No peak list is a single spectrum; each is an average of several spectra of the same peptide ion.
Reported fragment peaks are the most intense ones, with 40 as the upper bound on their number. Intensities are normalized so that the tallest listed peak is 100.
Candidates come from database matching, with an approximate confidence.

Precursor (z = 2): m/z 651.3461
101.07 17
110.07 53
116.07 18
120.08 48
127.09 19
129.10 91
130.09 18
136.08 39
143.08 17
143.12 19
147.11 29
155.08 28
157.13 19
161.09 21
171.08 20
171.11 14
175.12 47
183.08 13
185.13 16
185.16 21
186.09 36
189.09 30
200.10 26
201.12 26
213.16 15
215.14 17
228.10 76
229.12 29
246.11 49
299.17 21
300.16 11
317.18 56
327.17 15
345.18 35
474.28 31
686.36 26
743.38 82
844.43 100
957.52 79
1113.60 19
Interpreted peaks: 127.09 -> internal GP-CO, 155.08 -> internal GP, 161.09 -> a2, 171.08 -> b2-H2O, 175.12 -> y1, 185.16 -> internal VL-CO, 189.09 -> b2, 213.16 -> internal VL, 215.14 -> internal LT, 228.10 -> b3-H2O, 246.11 -> b3, 317.18 -> a4, 327.17 -> b4-H2O, 345.18 -> b4, 474.28 -> y3, 686.36 -> y5, 743.38 -> y6, 844.43 -> y7, 957.52 -> y8, 1113.60 -> y10
Candidate sequences:
- STGVLTGPDWLR 99%
Formula: C58H92N16O18 | Theoretical neutral mass: 1300.6776 Da | Matched intensity: 59% | Bond coverage: 8 of 11 | Protein: Uncharacterized glycosyltransferase YibD (yibD, P11290) | Protein positions: 143-154 | Protein's organism: Escherichia coli | Stretches of unproven order: S1-T2, P8-D9, W10-L11

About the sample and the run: Sample: Escherichia coli. Spectra were acquired by HCD fragmentation.